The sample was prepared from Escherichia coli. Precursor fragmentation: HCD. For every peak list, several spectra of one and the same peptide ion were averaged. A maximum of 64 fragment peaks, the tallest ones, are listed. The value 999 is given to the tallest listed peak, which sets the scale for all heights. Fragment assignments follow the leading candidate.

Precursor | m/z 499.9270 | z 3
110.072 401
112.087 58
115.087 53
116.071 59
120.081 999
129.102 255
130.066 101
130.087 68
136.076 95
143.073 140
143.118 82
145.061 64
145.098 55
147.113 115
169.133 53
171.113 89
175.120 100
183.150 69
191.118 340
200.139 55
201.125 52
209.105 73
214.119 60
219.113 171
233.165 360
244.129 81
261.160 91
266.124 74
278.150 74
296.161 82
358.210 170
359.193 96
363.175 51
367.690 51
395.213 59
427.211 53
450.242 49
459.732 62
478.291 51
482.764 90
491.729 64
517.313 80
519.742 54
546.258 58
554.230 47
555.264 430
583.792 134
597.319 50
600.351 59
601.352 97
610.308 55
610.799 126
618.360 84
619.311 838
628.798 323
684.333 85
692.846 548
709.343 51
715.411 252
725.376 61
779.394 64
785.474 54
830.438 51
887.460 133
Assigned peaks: Imm-R-17 112.087, Imm-F 120.081, y1-18 129.102, y1-17 130.087, int SG 145.061, y1 147.113, int FA-28 191.118, int FA 219.113, a2 233.165, int VSG 244.129, b2 261.160, b7^2+ 395.213, y8^2+ 482.764, y10^2+ 583.792, y11-18^2+ 610.308, y11-17^2+ 610.799, y11^2+ 619.311, y12-17^2+ 684.333, y12^2+ 692.846, y6 709.343
Leading candidate: IFASDRVSGMMRK
Reliability: 0.99
Modified residues: none
Matched intensity: 52%
Bond coverage: 6 of 12
Species: Escherichia coli
Residues the ladder does not order: S4-D5, R6-V7, S8-R12